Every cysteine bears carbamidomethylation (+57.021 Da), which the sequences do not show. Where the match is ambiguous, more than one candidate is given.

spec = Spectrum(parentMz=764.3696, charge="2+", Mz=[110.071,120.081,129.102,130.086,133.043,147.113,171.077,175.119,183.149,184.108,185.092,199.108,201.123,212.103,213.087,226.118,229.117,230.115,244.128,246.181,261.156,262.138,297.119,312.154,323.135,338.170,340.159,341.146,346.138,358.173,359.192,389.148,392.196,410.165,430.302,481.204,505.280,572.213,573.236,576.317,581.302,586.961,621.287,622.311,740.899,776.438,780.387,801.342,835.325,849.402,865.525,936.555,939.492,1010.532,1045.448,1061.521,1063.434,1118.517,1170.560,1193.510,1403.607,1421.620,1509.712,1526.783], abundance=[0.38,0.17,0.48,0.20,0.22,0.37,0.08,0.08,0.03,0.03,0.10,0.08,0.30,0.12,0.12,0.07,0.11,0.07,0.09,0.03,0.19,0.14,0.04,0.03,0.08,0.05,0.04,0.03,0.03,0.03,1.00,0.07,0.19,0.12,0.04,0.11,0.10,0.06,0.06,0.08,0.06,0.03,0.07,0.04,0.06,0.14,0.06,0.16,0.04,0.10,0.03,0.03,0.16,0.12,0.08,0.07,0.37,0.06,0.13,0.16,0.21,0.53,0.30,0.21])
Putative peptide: QTQCAYSLAIMNK (confident)
Elemental formula: C64H106N18O21S2
Theoretical neutral mass: 1526.7221 Da
Backbone bonds with an ion: 10 of 12
Source protein: Amidophosphoribosyltransferase (NEMVEDRAFT_v1g248582, A7T274)
Protein positions: 178-190
Organism: Nematostella vectensis
What each peak is: [(129.102, "y(1)-H2O"), (130.086, "y(1)-NH3"), (133.043, "imm(C(cam))"), (147.113, "y(1)"), (212.103, "b(2)-H2O"), (213.087, "b(2)-NH3"), (230.115, "b(2)"), (244.128, "y(2)-NH3"), (261.156, "y(2)"), (340.159, "b(3)-H2O"), (341.146, "b(3)-NH3"), (358.173, "b(3)"), (392.196, "y(3)"), (505.280, "y(4)"), (572.213, "b(5)-NH3"), (576.317, "y(5)"), (776.438, "y(7)"), (939.492, "y(8)"), (1010.532, "y(9)"), (1170.560, "y(10)")]

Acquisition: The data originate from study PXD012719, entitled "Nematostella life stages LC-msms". The sample analysed here came from Nematostella vectensis. Protease used: trypsin. Instrument | Q Exactive. These are deconvoluted peaks, so an ion of higher charge, the precursor included, can appear at its 1+ m/z.